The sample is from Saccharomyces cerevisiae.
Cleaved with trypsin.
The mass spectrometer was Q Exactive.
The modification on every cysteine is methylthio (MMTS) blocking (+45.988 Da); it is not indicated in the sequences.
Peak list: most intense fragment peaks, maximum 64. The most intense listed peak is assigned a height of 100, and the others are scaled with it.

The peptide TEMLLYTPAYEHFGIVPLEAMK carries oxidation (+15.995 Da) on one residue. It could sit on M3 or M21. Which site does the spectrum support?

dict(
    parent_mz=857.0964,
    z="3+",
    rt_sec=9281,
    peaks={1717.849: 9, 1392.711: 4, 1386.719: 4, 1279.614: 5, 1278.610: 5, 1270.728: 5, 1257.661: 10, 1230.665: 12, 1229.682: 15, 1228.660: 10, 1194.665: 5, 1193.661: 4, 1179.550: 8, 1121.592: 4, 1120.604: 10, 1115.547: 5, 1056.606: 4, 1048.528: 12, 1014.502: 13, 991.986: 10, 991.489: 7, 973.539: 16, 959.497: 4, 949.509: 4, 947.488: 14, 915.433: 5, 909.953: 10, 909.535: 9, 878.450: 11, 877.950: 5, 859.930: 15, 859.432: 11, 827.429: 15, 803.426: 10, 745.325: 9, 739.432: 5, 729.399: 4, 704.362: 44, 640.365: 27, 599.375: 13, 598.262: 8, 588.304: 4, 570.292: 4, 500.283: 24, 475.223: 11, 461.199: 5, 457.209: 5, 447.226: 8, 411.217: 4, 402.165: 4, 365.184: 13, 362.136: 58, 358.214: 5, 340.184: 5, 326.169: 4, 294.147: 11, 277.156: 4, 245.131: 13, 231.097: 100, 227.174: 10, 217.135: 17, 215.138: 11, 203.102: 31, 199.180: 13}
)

The modification is assigned to M21: TEMLLYTPAYEHFGIVPLEAM[Oxidation]K. M21 fits b3 at 362.136, y6 at 704.362 and y9 at 973.539; the alternative, M3, fails to.

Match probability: 0.99
Explained peaks:
y2	294.147
y3	365.184
y6	704.362
y7	803.426
y9	973.539
y10	1120.604
y11	1257.661
y15	1717.849
y15(2+)	859.432
y16(2+)	909.953
y17(2+)	991.489
b2	231.097
b3	362.136
b4	475.223
b5	588.304
y6-CH4SO	640.365
y7-CH4SO	739.432
y9-CH4SO	909.535
y10-CH4SO	1056.606
y11-CH4SO	1193.661
y15-CH4SO(2+)	827.429
y16-CH4SO(2+)	877.950
b4-H2O	457.209
b5-H2O	570.292
a2	203.102
a4	447.226
int(LL-CO)	199.180
int(ML-CO)	217.135
int(LL)	227.174
int(ML)	245.131
int(PLE)	340.184
int(MLL)	358.214
int(PAYE)	461.199
int(PAYEH)	598.262
int(PAYEHF)	745.325
y15(2+) isotope	859.930
y17(2+) isotope	991.986
y11-CH4SO isotope	1194.665